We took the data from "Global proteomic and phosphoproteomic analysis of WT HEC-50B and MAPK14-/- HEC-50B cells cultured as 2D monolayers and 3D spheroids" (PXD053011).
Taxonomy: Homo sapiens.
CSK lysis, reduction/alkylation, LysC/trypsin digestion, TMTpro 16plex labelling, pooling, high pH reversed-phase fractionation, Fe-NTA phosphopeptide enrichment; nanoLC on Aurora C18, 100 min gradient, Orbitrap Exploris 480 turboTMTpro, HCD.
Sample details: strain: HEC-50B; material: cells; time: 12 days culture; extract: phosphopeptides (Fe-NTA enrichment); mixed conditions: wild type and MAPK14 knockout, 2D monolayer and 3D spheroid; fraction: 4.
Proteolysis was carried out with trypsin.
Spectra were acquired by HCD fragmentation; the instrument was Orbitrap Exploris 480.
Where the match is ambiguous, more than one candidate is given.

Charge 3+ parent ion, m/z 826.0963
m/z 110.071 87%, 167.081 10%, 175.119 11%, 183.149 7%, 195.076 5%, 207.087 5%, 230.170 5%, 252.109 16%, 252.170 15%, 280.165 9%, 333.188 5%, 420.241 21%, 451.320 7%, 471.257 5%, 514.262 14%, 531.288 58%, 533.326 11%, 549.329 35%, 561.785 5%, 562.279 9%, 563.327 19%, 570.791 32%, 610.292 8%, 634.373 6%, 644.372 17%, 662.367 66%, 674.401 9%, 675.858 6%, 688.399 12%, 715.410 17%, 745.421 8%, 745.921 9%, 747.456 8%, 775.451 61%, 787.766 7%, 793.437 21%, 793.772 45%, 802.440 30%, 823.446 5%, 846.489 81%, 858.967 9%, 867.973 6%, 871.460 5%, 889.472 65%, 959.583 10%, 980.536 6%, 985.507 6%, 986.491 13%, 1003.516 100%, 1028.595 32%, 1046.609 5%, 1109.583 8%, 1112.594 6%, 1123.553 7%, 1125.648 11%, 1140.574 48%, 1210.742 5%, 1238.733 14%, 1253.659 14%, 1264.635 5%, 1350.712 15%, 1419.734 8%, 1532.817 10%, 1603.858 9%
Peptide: [TMTpro]-DLELALS[Phospho]PIHNSSALPTTGR
How sure: 99%
Molecular formula: C98[13C]7H176N27[15N]2O37P
Precursor mass error: -1.0 ppm
Explained intensity: 84%
Backbone bonds with an ion: 16 of 19
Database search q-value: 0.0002
Protein: Serine/threonine-protein kinase greatwall (MASTL, Q96GX5)
Species: Homo sapiens
Order not shown by the fragments: L6-S7, P16-T17, T18-G19
Fragment annotation:
- 110.071: immonium H
- 175.119: y1
- 252.109: internal HN
- 333.188: y3
- 420.241: b1
- 514.262: y5-17
- 531.288: y5
- 533.326: b2
- 561.785: y11-18^2+
- 562.279: y11-17^2+
- 570.791: y11^2+
- 634.373: a3
- 644.372: y6
- 662.367: b3
- 675.858: y13^2+
- 688.399: b10-98^2+
- 715.410: y7
- 745.421: b11-98^2+
- 745.921: b11-98^2+ isotope
- 747.456: a4
- 775.451: b4
- 793.437: precursor-98^3+
- 793.772: precursor-98^3+ isotope
- 802.440: y8
- 846.489: b5
- 858.967: y17-98^2+
- 867.973: b14-98^2+
- 871.460: y9-18
- 889.472: y9
- 985.507: y10-18
- 986.491: y10-17
- 1003.516: y10
- 1028.595: b7-98
- 1123.553: y11-17
- 1125.648: b8-98
- 1140.574: y11
- 1238.733: b9-98
- 1253.659: y12
- 1350.712: y13
- 1419.734: y14-98
- 1532.817: y15-98
- 1603.858: y16-98